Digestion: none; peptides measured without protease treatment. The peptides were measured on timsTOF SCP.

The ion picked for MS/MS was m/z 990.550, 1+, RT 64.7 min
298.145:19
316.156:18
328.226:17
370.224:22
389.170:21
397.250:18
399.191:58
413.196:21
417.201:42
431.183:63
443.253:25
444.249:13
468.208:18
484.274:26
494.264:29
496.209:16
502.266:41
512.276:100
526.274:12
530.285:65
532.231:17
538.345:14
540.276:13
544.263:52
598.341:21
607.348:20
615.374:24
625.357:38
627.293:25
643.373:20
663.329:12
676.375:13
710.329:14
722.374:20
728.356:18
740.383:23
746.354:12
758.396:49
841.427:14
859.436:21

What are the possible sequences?
TLIDSLDTL [95%]

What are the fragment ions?
b5-H2O+ = 512.276 | b5+ = 530.285 | DSLD internal = 431.183 | b7+ = 758.396 | SLDT internal = 417.201 | b6-H2O+ = 625.357 | b4+ = 443.253 | a6+ = 615.374 | b7-H2O+ = 740.383 | b8+ = 859.436 | b6+ = 643.373 | IDS-H2O internal = 298.145 | IDS internal = 316.156 | b3+ = 328.226 | b8-H2O+ = 841.427 | b4+ isotope = 444.249 | y6+ = 663.329

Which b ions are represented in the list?
b3, b4, b5, b6, b7 and b8.

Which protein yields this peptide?
ER degradation-enhancing alpha-mannosidase-like protein 3 (EDEM3, Q9BZQ6), residues 106 to 114.

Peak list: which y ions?
y6.

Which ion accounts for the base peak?
You are looking at b5-H2O+ at m/z 512.276, which corresponds to the first 5 residues (TLIDS), charge 1+ after loss of water.